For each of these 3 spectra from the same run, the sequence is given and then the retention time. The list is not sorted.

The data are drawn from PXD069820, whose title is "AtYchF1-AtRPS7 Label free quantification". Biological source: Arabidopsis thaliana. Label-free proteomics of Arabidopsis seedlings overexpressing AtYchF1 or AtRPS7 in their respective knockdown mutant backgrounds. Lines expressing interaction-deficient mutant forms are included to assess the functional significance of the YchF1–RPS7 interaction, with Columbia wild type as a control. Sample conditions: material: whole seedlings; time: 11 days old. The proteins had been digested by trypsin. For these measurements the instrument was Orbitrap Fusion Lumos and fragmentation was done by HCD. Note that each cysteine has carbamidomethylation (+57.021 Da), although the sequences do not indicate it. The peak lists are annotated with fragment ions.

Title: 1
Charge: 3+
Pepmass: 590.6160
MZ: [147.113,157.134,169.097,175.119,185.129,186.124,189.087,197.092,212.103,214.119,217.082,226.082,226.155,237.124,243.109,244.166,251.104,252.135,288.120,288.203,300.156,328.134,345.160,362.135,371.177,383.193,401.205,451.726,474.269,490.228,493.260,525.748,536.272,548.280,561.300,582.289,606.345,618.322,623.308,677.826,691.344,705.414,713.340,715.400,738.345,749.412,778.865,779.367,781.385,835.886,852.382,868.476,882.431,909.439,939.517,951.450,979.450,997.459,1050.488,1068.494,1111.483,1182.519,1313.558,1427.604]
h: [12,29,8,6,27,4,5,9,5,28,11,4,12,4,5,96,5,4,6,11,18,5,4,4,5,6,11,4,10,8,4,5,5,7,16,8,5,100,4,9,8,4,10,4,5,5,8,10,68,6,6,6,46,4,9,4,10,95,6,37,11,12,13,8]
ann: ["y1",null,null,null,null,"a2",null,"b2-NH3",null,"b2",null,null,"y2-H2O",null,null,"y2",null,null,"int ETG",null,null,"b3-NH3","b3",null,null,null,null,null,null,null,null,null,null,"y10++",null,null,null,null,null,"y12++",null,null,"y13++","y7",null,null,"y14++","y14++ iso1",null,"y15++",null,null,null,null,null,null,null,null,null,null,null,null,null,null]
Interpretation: VNMACVNHETGVVDPK (confident)
Likely co-fragmented peptide: LADTYGSGELR (2+, m/z 591.29): 175.12 (y1) | 185.13 (b2) | 288.20 (y2) | 300.16 (b3) | 401.21 (b4) | 474.27 (y4) | 561.30 (y5) | 618.32 (y6) | 781.39 (y7) | 882.43 (y8) | 997.46 (y9) | 1068.49 (y10)
Recorded at 21.4 min

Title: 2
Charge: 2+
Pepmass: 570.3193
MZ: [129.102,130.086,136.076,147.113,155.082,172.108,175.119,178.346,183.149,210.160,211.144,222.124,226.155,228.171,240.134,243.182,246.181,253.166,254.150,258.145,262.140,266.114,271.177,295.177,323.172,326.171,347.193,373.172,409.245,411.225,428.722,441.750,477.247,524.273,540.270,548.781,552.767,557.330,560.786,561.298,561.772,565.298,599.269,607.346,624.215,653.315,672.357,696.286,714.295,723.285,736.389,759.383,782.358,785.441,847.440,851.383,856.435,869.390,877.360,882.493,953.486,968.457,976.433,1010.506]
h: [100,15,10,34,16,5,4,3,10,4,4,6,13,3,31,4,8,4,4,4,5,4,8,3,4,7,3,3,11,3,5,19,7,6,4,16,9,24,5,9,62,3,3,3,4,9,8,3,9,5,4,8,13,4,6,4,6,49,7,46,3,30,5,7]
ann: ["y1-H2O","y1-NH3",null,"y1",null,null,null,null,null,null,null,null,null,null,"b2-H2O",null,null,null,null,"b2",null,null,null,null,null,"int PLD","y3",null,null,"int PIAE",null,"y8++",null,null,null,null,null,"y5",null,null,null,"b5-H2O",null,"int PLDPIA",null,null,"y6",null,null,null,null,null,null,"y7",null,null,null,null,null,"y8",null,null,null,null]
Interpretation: EKPLDPIAEK (confident)
Recorded at 17.7 min

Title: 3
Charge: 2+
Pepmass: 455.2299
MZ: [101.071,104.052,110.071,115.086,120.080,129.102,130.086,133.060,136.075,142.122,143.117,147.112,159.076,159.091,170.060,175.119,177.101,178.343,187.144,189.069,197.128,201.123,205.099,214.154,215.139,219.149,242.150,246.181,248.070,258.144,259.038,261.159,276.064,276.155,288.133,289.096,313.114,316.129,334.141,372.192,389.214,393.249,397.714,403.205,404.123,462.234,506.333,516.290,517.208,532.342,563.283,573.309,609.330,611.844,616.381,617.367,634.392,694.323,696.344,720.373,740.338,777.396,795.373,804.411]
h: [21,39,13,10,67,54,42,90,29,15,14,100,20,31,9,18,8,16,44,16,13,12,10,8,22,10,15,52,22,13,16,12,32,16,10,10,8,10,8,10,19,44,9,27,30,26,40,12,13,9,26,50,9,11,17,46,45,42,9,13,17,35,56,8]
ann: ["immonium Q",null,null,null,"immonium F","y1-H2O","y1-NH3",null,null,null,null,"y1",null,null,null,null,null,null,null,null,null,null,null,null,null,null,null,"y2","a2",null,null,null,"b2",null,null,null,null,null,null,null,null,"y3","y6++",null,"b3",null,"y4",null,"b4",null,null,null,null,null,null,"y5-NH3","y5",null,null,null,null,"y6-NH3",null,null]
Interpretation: DCQLFVK (confident)
Likely co-fragmented peptide: ITMTWEK (2+, m/z 454.73): 215.14 (b2) | 276.16 (y2) | 462.23 (y3) | 563.28 (y4) | 694.32 (y5) | 795.37 (y6)
Recorded at 27.0 min